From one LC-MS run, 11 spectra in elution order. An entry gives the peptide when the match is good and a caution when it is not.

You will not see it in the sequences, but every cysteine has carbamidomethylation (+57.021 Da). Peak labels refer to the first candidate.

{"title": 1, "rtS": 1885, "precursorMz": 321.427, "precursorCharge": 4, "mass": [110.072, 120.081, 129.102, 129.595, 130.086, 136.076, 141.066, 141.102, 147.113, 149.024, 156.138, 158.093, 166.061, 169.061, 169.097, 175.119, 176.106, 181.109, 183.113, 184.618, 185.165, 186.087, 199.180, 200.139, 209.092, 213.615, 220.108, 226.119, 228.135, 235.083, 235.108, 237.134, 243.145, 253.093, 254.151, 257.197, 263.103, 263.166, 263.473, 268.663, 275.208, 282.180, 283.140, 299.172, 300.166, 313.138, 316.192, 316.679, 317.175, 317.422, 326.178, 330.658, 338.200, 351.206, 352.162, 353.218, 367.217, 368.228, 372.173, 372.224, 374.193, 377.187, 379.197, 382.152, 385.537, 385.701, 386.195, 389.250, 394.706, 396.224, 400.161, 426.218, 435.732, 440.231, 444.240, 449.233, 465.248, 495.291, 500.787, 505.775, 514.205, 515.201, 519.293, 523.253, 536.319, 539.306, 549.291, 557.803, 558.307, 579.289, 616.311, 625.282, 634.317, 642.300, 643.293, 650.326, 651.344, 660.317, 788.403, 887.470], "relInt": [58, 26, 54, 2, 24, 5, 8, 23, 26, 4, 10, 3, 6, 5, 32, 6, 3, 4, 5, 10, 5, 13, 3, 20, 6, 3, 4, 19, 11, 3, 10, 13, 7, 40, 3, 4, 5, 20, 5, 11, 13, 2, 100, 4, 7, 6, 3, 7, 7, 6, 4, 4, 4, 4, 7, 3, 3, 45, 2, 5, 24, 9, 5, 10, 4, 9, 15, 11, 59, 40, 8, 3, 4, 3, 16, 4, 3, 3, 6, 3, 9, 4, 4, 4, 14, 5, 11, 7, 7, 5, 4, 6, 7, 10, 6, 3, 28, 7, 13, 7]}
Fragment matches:
  110.072 Imm-H
  120.081 Imm-F
  129.102 y1-H2O
  129.595 y2-NH3²⁺
  130.086 y1-NH3
  141.102 a2
  147.113 y1
  158.093 int. AN-CO
  169.097 b2
  186.087 int. AN
  200.139 int. NI-CO
  228.135 int. NI
  235.108 int. DF-CO
  237.134 int. VH
  243.145 int. NK
  253.093 int. HD
  257.197 y2-H2O
  263.103 int. DF
  263.473 y6³⁺
  268.663 y4²⁺
  275.208 y2
  283.140 b3
  299.172 int. ANI
  316.679 b6²⁺
  317.175 prec-NH3⁴⁺
  317.422 prec-NH3⁴⁺+i
  326.178 y5²⁺
  352.162 int. VHD
  368.228 a4
  372.224 y3-NH3
  374.193 b7²⁺
  379.197 b4-NH3
  385.701 y6-H2O²⁺
  386.195 y6-NH3²⁺
  389.250 y3
  394.706 y6²⁺
  396.224 b4
  400.161 int. HDF
  444.240 y7²⁺
  465.248 int. IVHD
  495.291 b5
  500.787 y8²⁺
  514.205 int. HDFN
  519.293 y4-NH3
  536.319 y4
  549.291 y9-NH3²⁺
  557.803 y9²⁺
  558.307 y9²⁺+i
  634.317 y5-NH3
  651.344 y5
  788.403 y6
  887.470 y7
Best hit: PANIVHDFNKK, probability 0.99
Explained intensity: 77%
Species: Homo sapiens
Measured neutral mass: 1281.679 Da

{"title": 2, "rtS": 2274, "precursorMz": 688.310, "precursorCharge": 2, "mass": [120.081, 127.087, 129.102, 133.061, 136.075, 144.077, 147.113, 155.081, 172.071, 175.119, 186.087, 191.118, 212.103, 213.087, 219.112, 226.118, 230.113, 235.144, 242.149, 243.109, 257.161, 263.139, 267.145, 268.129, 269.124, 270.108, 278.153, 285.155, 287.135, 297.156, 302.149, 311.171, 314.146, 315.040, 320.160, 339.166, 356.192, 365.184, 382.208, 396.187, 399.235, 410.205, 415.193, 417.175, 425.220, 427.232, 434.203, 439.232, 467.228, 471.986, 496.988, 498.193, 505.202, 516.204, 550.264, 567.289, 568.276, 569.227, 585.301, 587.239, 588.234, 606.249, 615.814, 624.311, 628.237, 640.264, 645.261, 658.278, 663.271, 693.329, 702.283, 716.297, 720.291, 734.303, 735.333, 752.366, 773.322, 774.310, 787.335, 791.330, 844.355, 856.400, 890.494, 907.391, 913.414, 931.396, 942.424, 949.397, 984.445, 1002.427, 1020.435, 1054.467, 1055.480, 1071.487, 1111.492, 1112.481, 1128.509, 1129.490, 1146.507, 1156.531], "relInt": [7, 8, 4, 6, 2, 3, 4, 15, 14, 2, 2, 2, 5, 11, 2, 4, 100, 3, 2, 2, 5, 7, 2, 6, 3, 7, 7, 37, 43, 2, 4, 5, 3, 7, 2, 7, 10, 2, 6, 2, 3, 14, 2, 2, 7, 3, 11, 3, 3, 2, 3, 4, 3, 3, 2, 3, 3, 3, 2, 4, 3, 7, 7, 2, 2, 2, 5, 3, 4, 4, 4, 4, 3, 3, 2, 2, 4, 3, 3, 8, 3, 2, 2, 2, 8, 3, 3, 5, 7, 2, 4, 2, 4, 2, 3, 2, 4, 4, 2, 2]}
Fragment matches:
  120.081 Imm-F
  127.087 int. GP-CO
  133.061 y1
  144.077 a2
  155.081 int. GP
  172.071 b2
  186.087 int. GQ
  212.103 y2-H2O
  213.087 y2-NH3
  230.113 y2
  242.149 int. GLA
  243.109 int. GQG
  257.161 a3
  267.145 b3-H2O
  268.129 b3-NH3
  269.124 y3-H2O
  270.108 y3-NH3
  285.155 b3
  287.135 y3
  302.149 int. FGP
  339.166 b4-NH3
  356.192 b4
  399.235 a5
  410.205 b5-NH3
  417.175 y4-NH3
  427.232 b5
  434.203 y4
  467.228 b6-NH3
  567.289 b7-H2O
  568.276 b7-NH3
  585.301 b7
  588.234 y6-H2O
  606.249 y6
  624.311 b8-H2O
  716.297 y7-H2O
  734.303 y7
  752.366 b9-H2O
  773.322 y8-H2O
  774.310 y8-NH3
  791.330 y8
  931.396 y10-H2O
  942.424 b11
  949.397 y10
  1002.427 y11-H2O
  1020.435 y11
  1071.487 b12-H2O
  1128.509 b13-H2O
  1129.490 b13-NH3
  1146.507 b13
Best hit: NGLAAGTGQGDFGPN, probability 0.90
Explained intensity: 70%
Species: Homo sapiens
Measured neutral mass: 1374.605 Da

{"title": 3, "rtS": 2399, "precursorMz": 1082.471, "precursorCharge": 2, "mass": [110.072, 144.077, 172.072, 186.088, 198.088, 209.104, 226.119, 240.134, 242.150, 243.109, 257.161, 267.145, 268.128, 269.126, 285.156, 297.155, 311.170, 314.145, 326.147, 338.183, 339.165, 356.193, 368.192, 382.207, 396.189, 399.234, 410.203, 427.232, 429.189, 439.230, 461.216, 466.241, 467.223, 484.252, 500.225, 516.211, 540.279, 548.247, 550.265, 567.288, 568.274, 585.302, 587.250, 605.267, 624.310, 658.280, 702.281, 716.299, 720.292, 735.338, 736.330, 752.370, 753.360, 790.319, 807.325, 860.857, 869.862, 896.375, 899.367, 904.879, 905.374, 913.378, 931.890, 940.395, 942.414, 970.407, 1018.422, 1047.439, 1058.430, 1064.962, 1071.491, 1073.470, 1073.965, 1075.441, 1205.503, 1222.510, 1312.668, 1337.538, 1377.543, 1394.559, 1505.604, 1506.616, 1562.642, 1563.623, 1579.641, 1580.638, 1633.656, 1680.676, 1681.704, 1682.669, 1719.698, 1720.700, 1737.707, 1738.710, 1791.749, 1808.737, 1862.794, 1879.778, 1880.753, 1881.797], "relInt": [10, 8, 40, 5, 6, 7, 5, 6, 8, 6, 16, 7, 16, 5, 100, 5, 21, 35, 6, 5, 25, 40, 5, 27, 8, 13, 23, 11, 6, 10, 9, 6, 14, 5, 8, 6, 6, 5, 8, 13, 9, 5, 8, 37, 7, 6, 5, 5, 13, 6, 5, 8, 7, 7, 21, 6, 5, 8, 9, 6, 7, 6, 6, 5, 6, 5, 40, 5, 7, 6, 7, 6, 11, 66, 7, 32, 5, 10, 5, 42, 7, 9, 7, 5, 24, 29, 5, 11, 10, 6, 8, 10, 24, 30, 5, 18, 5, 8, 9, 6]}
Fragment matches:
  110.072 Imm-H
  144.077 a2
  172.072 b2
  186.088 int. GQ
  209.104 int. HA
  242.150 int. GLA
  243.109 int. GQG
  257.161 a3
  267.145 b3-H2O
  268.128 b3-NH3
  269.126 int. GPN
  285.156 b3
  314.145 y3
  338.183 b4-H2O
  339.165 b4-NH3
  356.193 b4
  399.234 a5
  410.203 b5-NH3
  427.232 b5
  429.189 int. GSFH
  461.216 y4
  466.241 b6-H2O
  467.223 b6-NH3
  484.252 b6
  548.247 y5
  567.288 b7-H2O
  568.274 b7-NH3
  585.302 b7
  587.250 y6-H2O
  605.267 y6
  624.310 b8-H2O
  702.281 y7-H2O
  720.292 y7
  752.370 b9-H2O
  753.360 b9-NH3
  790.319 y16²⁺
  807.325 y8
  904.879 y19²⁺
  905.374 y19²⁺+i
  931.890 y20-NH3²⁺
  940.395 y20²⁺
  1018.422 y10
  1071.491 b12-H2O
  1073.470 prec-H2O²⁺
  1073.965 prec-NH3²⁺
  1075.441 y11
  1222.510 y12
  1337.538 y13
  1377.543 y14-NH3
  1394.559 y14
  1505.604 y15-NH3
  1506.616 y15-NH3+i
  1579.641 y16
  1580.638 y16+i
  1680.676 y17
  1719.698 y18-H2O
  1720.700 y18-H2O+i
  1737.707 y18
  1738.710 y18+i
  1808.737 y19
  1879.778 y20
Best hit: NGLAAGTGQGDFGPNSDGSFHAS, probability 0.99
Explained intensity: 78%
Species: Homo sapiens
Measured neutral mass: 2162.927 Da

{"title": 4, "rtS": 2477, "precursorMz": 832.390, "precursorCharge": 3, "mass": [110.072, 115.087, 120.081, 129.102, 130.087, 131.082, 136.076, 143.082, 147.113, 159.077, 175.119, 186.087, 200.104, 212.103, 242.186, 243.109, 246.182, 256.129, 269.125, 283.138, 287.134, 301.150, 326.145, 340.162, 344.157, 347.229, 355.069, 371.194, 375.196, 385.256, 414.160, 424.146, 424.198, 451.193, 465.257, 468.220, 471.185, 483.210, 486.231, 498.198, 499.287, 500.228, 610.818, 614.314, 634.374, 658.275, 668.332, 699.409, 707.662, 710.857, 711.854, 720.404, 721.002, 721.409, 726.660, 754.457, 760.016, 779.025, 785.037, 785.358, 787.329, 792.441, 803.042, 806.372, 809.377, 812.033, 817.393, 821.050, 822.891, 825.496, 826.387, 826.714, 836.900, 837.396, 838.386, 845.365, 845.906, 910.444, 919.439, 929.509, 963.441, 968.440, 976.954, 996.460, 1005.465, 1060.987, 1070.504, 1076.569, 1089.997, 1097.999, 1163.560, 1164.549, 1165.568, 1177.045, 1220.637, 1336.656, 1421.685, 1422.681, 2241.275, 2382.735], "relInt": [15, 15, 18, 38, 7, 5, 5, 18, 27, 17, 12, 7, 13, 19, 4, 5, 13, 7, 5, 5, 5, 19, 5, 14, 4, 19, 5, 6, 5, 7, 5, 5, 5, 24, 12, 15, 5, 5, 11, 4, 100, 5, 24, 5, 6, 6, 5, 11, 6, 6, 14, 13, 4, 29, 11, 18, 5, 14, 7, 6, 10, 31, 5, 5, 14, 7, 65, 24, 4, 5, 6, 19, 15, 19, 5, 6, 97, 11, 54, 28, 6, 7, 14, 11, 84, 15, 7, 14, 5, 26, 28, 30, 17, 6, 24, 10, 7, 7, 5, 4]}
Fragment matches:
  110.072 Imm-H
  115.087 a2
  120.081 Imm-F
  129.102 y1-H2O
  130.087 y1-NH3
  131.082 int. GT-CO
  143.082 b2
  147.113 y1
  159.077 int. GT
  186.087 int. GQ
  200.104 b3
  212.103 int. PN
  243.109 int. GQG
  246.182 y2
  269.125 int. GPN
  283.138 b4-H2O
  287.134 int. TGQ
  301.150 b4
  340.162 b5-H2O
  344.157 int. GTGQ
  347.229 y3
  414.160 int. PNSD
  465.257 y9²⁺
  468.220 b6-H2O
  471.185 int. PNSDG
  486.231 b6
  610.818 y12²⁺
  634.374 y6
  658.275 b8
  668.332 y13²⁺
  711.854 y14²⁺
  721.409 y7
  787.329 b9-H2O
  792.441 y8
  817.393 y16²⁺
  826.387 prec-H2O³⁺
  826.714 prec-NH3³⁺
  836.900 y17-H2O²⁺
  837.396 y17-NH3²⁺
  845.906 y17²⁺
  910.444 y18-H2O²⁺
  919.439 y18²⁺
  929.509 y9
  968.440 y19-NH3²⁺
  976.954 y19²⁺
  996.460 y20-H2O²⁺
  1005.465 y20²⁺
  1060.987 y21-NH3²⁺
  1076.569 y10
  1097.999 y22²⁺
  1177.045 y24²⁺
  1220.637 y12
  1422.681 y14
Best hit: AAGTGQGDFGPNSDGSFHASSSLTVK, probability 0.99
Explained intensity: 66%
Species: Homo sapiens
Measured neutral mass: 2494.148 Da

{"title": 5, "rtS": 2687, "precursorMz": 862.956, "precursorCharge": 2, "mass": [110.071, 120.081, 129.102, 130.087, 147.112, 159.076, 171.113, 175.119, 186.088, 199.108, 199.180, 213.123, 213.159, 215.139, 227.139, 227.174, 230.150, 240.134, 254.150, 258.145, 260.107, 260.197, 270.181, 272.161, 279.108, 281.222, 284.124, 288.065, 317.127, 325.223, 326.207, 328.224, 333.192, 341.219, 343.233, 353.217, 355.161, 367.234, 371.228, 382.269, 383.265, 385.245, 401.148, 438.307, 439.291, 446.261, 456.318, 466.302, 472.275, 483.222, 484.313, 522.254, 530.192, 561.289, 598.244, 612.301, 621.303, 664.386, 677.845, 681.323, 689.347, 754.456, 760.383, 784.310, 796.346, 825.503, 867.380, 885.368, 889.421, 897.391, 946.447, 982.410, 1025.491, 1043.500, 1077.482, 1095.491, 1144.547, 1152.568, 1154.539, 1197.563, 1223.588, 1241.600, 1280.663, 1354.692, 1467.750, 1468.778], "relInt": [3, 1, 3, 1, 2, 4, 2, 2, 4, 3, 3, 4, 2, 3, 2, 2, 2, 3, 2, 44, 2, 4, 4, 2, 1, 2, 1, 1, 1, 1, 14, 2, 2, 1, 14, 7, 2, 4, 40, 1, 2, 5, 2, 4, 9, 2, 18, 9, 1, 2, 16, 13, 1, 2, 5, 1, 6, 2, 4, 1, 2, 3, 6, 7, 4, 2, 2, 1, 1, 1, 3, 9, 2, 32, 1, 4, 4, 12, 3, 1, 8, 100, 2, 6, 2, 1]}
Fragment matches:
  129.102 y1-H2O
  130.087 y1-NH3
  147.112 y1
  159.076 b2
  171.113 int. PT-CO
  199.108 int. PT
  199.180 int. LL-CO
  213.159 int. VL
  227.174 int. LL
  230.150 a3
  240.134 b3-H2O
  258.145 b3
  260.197 y2
  270.181 int. GVL
  284.124 int. PGE
  343.233 a4
  353.217 b4-H2O
  355.161 int. PGEA
  371.228 b4
  383.265 int. GVLL
  446.261 y4
  456.318 a5
  466.302 b5-H2O
  483.222 int. PGEAQ
  484.313 b5
  522.254 y10²⁺
  561.289 y5
  598.244 int. PGEAQD
  612.301 y12-H2O²⁺
  621.303 y12²⁺
  677.845 y13²⁺
  689.347 y6
  760.383 y7
  889.421 y8
  946.447 y9
  1025.491 y10-H2O
  1043.500 y10
  1144.547 y11
  1223.588 y12-H2O
  1241.600 y12
  1354.692 y13
Best hit: TGVLLPTPGEAQDADLK, probability 0.99
Explained intensity: 74%
Species: Homo sapiens
Measured neutral mass: 1723.897 Da

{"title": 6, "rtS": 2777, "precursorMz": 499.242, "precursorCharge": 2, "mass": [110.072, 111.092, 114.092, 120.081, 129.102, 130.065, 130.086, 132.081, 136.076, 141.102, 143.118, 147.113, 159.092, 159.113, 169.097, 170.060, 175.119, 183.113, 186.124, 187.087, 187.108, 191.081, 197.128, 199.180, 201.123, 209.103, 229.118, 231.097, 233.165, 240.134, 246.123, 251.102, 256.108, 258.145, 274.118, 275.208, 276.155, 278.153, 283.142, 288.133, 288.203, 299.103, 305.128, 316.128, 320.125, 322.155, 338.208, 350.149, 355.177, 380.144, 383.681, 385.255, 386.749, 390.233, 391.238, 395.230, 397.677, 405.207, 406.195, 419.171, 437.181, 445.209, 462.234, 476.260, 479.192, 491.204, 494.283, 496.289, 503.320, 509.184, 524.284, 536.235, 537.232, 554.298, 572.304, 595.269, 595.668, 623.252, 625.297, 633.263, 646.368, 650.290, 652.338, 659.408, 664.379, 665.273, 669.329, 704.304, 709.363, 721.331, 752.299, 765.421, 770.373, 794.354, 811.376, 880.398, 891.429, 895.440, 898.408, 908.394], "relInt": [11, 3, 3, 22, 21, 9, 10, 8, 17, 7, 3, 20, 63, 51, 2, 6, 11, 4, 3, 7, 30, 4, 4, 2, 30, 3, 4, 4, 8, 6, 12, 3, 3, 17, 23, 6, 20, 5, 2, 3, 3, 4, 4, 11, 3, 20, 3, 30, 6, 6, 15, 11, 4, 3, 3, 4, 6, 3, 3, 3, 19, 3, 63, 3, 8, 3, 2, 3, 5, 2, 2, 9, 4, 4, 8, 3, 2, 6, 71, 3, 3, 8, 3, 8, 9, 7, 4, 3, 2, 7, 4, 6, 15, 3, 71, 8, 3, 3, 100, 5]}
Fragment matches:
  129.102 y1-H2O
  130.086 y1-NH3
  136.076 Imm-Y
  147.113 y1
  159.092 Imm-W
  159.113 a2
  169.097 b2-H2O
  187.108 b2
  246.123 int. SW-CO
  256.108 int. SW-H2O
  258.145 y2-H2O
  274.118 int. SW
  276.155 y2
  288.133 int. WE-CO
  316.128 int. WE
  322.155 int. WY-CO
  350.149 int. WY
  355.177 b3-H2O
  397.677 y5-NH3²⁺
  406.195 y5²⁺
  419.171 int. SWY-H2O
  437.181 int. SWY
  445.209 y3-NH3
  462.234 y3
  479.192 int. YWE
  625.297 y4
  665.273 int. WYWE
  794.354 y5-NH3
  811.376 y5
  880.398 y6-H2O
  898.408 y6
Best hit: VSWYWEK, probability 0.99
Explained intensity: 65%
Species: Homo sapiens
Measured neutral mass: 996.469 Da

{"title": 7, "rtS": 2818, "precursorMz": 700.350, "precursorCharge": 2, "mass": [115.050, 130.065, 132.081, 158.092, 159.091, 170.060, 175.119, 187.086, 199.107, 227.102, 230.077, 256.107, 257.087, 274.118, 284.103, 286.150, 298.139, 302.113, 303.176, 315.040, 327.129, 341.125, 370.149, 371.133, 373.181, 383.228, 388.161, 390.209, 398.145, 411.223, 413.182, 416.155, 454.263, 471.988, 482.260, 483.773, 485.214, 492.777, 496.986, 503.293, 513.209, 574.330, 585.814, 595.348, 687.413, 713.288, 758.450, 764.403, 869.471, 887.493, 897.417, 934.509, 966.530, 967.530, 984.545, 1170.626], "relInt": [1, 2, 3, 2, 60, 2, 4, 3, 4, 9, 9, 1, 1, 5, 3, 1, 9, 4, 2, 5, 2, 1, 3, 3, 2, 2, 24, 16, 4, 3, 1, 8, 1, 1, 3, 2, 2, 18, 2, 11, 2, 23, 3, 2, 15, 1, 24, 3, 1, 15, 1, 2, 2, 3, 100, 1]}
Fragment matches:
  115.050 b2
  158.092 y1-NH3
  159.091 Imm-W
  175.119 y1
  199.107 int. PE-CO
  227.102 int. PE
  230.077 b3
  274.118 int. DW-CO
  286.150 y2-NH3
  298.139 int. PEA
  302.113 int. DW
  303.176 y2
  373.181 y3-NH3
  388.161 a4
  390.209 y3
  398.145 b4-H2O
  411.223 int. PEAL
  413.182 int. WPE
  416.155 b4
  482.260 int. PEALA
  483.773 y9-H2O²⁺
  485.214 a5
  492.777 y9²⁺
  503.293 y4
  513.209 b5
  574.330 y5
  585.814 y10²⁺
  595.348 int. PEALAI
  687.413 y6
  713.288 b7
  758.450 y7
  887.493 y8
  897.417 b9
  966.530 y9-H2O
  967.530 y9-H2O+i
  984.545 y9
  1170.626 y10
Best hit: GGDWPEALAISQR, probability 0.99
Explained intensity: 91%
Species: Homo sapiens
Measured neutral mass: 1398.685 Da

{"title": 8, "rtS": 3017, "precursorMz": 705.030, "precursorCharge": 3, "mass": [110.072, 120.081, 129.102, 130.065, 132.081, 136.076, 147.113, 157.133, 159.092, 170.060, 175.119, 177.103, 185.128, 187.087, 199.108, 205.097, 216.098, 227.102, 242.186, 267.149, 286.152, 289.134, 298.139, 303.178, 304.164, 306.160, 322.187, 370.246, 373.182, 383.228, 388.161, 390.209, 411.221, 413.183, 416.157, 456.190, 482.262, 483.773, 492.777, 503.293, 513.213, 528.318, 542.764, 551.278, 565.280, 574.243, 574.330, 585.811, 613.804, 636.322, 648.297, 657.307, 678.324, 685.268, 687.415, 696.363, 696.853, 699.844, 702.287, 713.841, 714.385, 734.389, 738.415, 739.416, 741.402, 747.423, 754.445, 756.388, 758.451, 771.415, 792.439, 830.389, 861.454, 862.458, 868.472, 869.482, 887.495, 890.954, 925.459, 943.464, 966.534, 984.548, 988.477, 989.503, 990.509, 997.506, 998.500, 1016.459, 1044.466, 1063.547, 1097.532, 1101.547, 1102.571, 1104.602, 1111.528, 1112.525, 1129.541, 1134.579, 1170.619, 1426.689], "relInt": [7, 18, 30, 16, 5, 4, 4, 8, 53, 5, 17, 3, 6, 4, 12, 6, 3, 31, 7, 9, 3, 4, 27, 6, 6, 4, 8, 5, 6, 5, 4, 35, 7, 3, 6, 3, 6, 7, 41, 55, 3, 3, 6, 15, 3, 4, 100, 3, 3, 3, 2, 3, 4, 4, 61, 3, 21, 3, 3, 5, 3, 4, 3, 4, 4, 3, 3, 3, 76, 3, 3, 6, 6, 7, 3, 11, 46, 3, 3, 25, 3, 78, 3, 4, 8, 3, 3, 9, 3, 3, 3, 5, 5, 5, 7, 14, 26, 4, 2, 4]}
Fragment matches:
  157.133 int. AL-CO
  159.092 Imm-W
  175.119 y1
  185.128 int. AL
  199.108 int. PE-CO
  216.098 int. SQ
  227.102 int. PE
  242.186 b2
  286.152 y2-NH3
  298.139 int. PEA
  303.178 y2
  370.246 b3
  373.182 y3-NH3
  390.209 y3
  411.221 int. PEAL
  413.183 int. WPE
  416.157 int. WGGD
  456.190 int. GDWP
  482.262 int. PEALA
  483.773 y9-H2O²⁺
  492.777 y9²⁺
  503.293 y4
  528.318 b5
  565.280 b10²⁺
  574.330 y5
  585.811 y10²⁺
  613.804 b11²⁺
  678.324 b12²⁺
  687.415 y6
  713.841 b13²⁺
  758.451 y7
  771.415 b7
  869.482 y8-H2O
  887.495 y8
  925.459 b9-H2O
  943.464 b9
  966.534 y9-H2O
  984.548 y9
  1101.547 a10
  1111.528 b10-H2O
  1112.525 b10-NH3
  1129.541 b10
  1170.619 y10
  1426.689 b13
Best hit: LKQGTWGGDWPEALAISQR, probability 0.98
Explained intensity: 72%
Species: Homo sapiens
Measured neutral mass: 2112.068 Da

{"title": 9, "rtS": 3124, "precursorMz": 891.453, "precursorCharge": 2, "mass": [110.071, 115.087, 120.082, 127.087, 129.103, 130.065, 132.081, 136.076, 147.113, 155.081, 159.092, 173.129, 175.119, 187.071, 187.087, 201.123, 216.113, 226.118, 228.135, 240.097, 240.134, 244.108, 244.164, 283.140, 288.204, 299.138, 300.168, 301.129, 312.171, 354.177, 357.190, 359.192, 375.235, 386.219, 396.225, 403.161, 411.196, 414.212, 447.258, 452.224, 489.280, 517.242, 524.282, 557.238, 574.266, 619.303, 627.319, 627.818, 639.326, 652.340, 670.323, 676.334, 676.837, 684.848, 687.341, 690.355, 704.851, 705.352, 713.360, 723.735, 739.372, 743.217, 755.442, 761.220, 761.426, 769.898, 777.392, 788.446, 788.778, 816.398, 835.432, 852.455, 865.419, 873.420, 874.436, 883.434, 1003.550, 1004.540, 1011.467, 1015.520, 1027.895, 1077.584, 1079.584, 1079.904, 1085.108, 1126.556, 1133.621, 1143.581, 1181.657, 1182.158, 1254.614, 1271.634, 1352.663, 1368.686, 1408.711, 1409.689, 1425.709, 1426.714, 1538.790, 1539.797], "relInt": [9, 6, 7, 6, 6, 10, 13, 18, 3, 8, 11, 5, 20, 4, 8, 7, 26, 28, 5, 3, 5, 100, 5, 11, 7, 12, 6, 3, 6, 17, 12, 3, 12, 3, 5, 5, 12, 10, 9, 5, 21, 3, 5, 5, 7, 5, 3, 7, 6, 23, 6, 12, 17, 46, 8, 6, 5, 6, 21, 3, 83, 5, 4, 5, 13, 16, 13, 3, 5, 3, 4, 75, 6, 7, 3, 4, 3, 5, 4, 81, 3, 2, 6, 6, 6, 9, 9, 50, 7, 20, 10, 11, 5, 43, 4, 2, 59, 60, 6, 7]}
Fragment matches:
  127.087 int. GP-CO
  136.076 Imm-Y
  155.081 int. GP
  159.092 Imm-W
  173.129 int. LS-CO
  175.119 y1
  201.123 int. LS
  216.113 a2
  226.118 int. PQ
  244.108 b2
  283.140 int. GPQ
  288.204 y2
  300.168 int. WL
  354.177 int. PQQ
  357.190 b3
  375.235 y3
  386.219 a4
  396.225 int. LGPQ
  411.196 int. GPQQ
  414.212 b4
  489.280 y4
  517.242 int. PQQY
  627.319 y10-H2O²⁺
  639.326 b6
  652.340 y5
  676.334 y11-NH3²⁺
  676.837 y11-NH3²⁺+i
  684.848 y11²⁺
  704.851 y12-NH3²⁺
  705.352 y12-NH3²⁺+i
  713.360 y12²⁺
  739.372 y6
  769.898 y13²⁺
  835.432 y7-NH3
  852.455 y7
  1015.520 y8
  1126.556 y9-NH3
  1143.581 y9
  1254.614 y10-NH3
  1271.634 y10
  1368.686 y11
  1425.709 y12
  1426.714 y12+i
  1538.790 y13
  1539.797 y13+i
Best hit: GWLGPQQYLSYNSLR, probability 0.99
Explained intensity: 75%
Species: Homo sapiens
Measured neutral mass: 1780.891 Da

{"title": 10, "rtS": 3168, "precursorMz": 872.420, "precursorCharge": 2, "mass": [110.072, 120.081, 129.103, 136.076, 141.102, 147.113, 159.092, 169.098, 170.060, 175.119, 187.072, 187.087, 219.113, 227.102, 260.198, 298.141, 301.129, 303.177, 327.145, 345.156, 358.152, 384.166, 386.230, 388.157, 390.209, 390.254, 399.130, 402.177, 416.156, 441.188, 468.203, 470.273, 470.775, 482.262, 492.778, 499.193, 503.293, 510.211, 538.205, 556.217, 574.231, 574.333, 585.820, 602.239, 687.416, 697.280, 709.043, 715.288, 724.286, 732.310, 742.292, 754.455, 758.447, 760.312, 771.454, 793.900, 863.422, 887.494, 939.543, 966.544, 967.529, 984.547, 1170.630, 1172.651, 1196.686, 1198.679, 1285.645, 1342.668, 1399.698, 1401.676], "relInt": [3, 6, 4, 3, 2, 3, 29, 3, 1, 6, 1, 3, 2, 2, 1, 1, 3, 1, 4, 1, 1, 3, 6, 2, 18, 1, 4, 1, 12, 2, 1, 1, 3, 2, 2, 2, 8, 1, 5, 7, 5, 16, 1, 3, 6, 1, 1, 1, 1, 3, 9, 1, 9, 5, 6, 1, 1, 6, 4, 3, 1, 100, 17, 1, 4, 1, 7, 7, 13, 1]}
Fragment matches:
  159.092 Imm-W
  175.119 y1
  227.102 int. PE
  298.141 int. PEA
  301.129 int. WGG
  303.177 y2
  327.145 b3-H2O
  345.156 b3
  384.166 b4-H2O
  390.209 y3
  402.177 b4
  416.156 int. WGGD
  441.188 b5-H2O
  482.262 int. PEALA
  492.778 y9²⁺
  503.293 y4
  556.217 b6-H2O
  574.231 b6
  574.333 y5
  585.820 y10²⁺
  687.416 y6
  732.310 a7
  742.292 b7-H2O
  758.447 y7
  760.312 b7
  863.422 prec-H2O²⁺
  887.494 y8
  966.544 y9-H2O
  967.529 y9-NH3
  984.547 y9
  1170.630 y10
  1285.645 y11
  1342.668 y12
  1399.698 y13
Best hit: GTWGGDWPEALAISQR, probability 0.90
Explained intensity: 78%
Species: Homo sapiens
Measured neutral mass: 1742.825 Da

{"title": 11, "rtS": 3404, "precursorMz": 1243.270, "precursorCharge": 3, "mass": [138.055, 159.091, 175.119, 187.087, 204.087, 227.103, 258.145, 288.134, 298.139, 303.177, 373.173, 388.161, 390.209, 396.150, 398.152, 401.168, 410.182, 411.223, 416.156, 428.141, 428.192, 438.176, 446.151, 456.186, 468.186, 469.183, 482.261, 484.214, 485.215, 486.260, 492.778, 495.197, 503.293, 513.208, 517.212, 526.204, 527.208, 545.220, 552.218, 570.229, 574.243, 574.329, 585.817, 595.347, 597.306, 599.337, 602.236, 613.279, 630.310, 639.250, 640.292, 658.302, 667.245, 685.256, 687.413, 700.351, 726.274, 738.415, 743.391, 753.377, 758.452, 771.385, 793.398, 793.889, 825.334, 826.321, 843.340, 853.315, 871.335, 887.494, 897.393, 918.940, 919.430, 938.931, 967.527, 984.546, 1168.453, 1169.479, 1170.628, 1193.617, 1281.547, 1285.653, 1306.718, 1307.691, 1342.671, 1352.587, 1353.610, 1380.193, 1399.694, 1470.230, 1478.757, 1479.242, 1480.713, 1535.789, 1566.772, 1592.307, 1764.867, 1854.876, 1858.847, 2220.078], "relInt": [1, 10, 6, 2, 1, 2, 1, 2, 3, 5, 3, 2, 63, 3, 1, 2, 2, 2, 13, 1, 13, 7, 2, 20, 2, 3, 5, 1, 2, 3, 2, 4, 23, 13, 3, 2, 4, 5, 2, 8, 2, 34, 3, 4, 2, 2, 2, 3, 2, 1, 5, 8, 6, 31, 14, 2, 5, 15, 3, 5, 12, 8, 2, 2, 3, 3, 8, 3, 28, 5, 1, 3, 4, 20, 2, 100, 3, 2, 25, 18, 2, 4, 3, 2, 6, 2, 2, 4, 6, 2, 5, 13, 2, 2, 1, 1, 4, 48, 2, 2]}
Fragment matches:
  159.091 Imm-W
  175.119 y1
  227.103 int. PE
  288.134 int. TW
  298.139 int. PEA
  303.177 y2
  390.209 y3
  411.223 int. PEAL
  416.156 int. WGGD
  456.186 int. GDWP
  482.261 int. PEALA
  492.778 y9²⁺
  503.293 y4
  574.329 y5
  585.817 y10²⁺
  595.347 int. PEALAI
  687.413 y6
  700.351 y13²⁺
  758.452 y7
  793.398 y14²⁺
  887.494 y8
  967.527 y9-NH3
  984.546 y9
  1170.628 y10
  1285.653 y11
  1342.671 y12
  1353.610 b12
  1399.694 y13
  1854.876 y17-NH3
Best hit: AKFALN(+0.98)GEEFMNFDLKQGTWGGDWPEALAISQR, probability 0.65 or AKFALNGEEFMN(+0.98)FDLKQGTWGGDWPEALAISQR, probability 0.10 or AKFALNGEEFMNFDLKQGTWGGDWPEALAISQR at M+1, probability 0.10
Species: Homo sapiens
Measured neutral mass: 3726.788 Da

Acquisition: Sample species: Homo sapiens. Fragmentation = HCD.